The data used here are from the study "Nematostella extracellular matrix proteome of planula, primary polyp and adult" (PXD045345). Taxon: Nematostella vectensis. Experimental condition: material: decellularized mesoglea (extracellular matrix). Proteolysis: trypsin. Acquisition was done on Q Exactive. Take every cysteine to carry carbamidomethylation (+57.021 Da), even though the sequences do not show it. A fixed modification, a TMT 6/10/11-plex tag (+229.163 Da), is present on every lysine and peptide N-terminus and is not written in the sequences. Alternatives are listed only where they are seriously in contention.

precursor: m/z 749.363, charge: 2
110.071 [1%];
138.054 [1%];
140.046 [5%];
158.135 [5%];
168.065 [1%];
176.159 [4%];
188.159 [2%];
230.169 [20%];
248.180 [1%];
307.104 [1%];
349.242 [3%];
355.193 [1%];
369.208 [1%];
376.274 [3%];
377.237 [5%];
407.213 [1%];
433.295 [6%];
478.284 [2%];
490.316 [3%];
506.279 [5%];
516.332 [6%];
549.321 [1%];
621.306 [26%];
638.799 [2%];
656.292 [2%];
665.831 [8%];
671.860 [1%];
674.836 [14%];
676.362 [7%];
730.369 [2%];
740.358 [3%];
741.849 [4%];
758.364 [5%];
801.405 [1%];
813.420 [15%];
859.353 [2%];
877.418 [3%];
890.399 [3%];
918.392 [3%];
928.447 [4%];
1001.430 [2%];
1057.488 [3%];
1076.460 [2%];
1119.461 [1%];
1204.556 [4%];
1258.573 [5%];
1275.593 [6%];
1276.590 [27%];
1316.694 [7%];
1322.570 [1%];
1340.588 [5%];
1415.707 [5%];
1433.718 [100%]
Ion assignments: 376.274 y1 +K | 433.295 y2 +G | 740.358 y4 +CM[+15.9949] | 877.418 y5 +H | 377.237 b1 +F | 506.279 b2 +E | 621.306 b3 +D | 758.364 b4 +H | 918.392 b5 +C | 516.332 y3-CH4SO | 676.362 y4-CH4SO | 813.420 y5-CH4SO | 928.447 y6-CH4SO | 1057.488 y7-CH4SO | 1001.430 b6-CH4SO | 349.242 a1 | 478.284 a2 | 730.369 a4 | 890.399 a5 | 110.071 Imm-H | 230.169 cleaved tag
Best match: FEDHCM[+15.9949]GK, 99%
Formula: C58[13C]8H102N14[15N]2O19S2
Monoisotopic mass: 1496.7158 Da
Share of listed intensity explained: 36%
Cleavages seen: 7 of 7
Protein's organism: Nematostella vectensis
Observed mass: 1496.711 Da